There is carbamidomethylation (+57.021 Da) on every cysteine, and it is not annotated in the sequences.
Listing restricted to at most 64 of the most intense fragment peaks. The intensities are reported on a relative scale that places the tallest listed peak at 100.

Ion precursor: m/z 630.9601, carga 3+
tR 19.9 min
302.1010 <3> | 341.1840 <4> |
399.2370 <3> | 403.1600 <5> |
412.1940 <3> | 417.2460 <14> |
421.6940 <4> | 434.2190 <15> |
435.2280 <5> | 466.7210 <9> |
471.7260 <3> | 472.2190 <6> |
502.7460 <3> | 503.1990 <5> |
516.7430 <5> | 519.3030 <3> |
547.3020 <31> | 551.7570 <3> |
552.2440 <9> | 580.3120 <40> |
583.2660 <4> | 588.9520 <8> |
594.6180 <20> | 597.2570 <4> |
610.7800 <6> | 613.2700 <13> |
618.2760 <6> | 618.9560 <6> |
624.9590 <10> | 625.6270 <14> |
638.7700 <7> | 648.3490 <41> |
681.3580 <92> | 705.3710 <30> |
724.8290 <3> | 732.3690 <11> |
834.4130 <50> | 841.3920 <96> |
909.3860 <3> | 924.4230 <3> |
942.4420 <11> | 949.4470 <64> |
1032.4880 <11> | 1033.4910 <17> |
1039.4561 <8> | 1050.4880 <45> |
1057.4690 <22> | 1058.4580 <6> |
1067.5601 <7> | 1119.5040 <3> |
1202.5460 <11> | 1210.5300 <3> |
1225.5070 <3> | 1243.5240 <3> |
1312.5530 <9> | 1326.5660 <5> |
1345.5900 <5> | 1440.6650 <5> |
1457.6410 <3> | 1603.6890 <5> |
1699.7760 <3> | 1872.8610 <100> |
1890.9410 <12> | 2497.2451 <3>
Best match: RNYLTGEDTCTYEIR
Chance of being right: 99%
Modified residues: only the fixed ones
Mass error: +0.4 ppm
Bond coverage: 11 of 14
Observed mass: 1889.858 Da
Order not shown by the fragments: R1-Y3, I14-R15
Ion assignments:
302.1010 <3> "internal GED" | 341.1840 <4> "y5++" |
399.2370 <3> "y3-H2O+" | 403.1600 <5> "?" |
412.1940 <3> "y6-H2O++" | 417.2460 <14> "y3+" |
421.6940 <4> "?" | 434.2190 <15> "b3+" |
435.2280 <5> "internal YLTG" | 466.7210 <9> "b8-NH3++" |
471.7260 <3> "y7++" | 472.2190 <6> "?" |
502.7460 <3> "?" | 503.1990 <5> "?" |
516.7430 <5> "b9-H2O++" | 519.3030 <3> "a4+" |
547.3020 <31> "b4+" | 551.7570 <3> "?" |
552.2440 <9> "?" | 580.3120 <40> "y4+" |
583.2660 <4> "?" | 588.9520 <8> "?" |
594.6180 <20> "?" | 597.2570 <4> "b10-NH3++" |
610.7800 <6> "?" | 613.2700 <13> "y10-H2O++" |
618.2760 <6> "?" | 618.9560 <6> "?" |
624.9590 <10> "precursor-H2O+++" | 625.6270 <14> "?" |
638.7700 <7> "?" | 648.3490 <41> "b5+" |
681.3580 <92> "y5+" | 705.3710 <30> "b6+" |
724.8290 <3> "?" | 732.3690 <11> "?" |
834.4130 <50> "b7+" | 841.3920 <96> "y6+" |
909.3860 <3> "?" | 924.4230 <3> "y7-H2O+" |
942.4420 <11> "y7+" | 949.4470 <64> "b8+" |
1032.4880 <11> "b9-H2O+" | 1033.4910 <17> "?" |
1039.4561 <8> "y8-H2O+" | 1050.4880 <45> "b9+" |
1057.4690 <22> "y8+" | 1058.4580 <6> "?" |
1067.5601 <7> "?" | 1119.5040 <3> "?" |
1202.5460 <11> "?" | 1210.5300 <3> "b10+" |
1225.5070 <3> "y10-H2O+" | 1243.5240 <3> "y10+" |
1312.5530 <9> "?" | 1326.5660 <5> "y11-H2O+" |
1345.5900 <5> "?" | 1440.6650 <5> "y12-NH3+" |
1457.6410 <3> "y12+" | 1603.6890 <5> "b13+" |
1699.7760 <3> "?" | 1872.8610 <100> "?" |
1890.9410 <12> "?" | 2497.2451 <3> "?"

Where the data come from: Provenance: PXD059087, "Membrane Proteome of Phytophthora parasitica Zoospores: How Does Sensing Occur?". The sample was sourced from Phytophthora nicotianae. Recorded for this sample: material: zoospore flagella membrane fraction; time: zoospore stage; medium: V8 liquid medium, then 2% water agar for 7 days, zoospores released in water; extract: membrane-enriched (Mem-PER), SDS-PAGE gel band in-gel tryptic digest. Protein digestion was performed with trypsin. Instrument of acquisition: timsTOF Pro.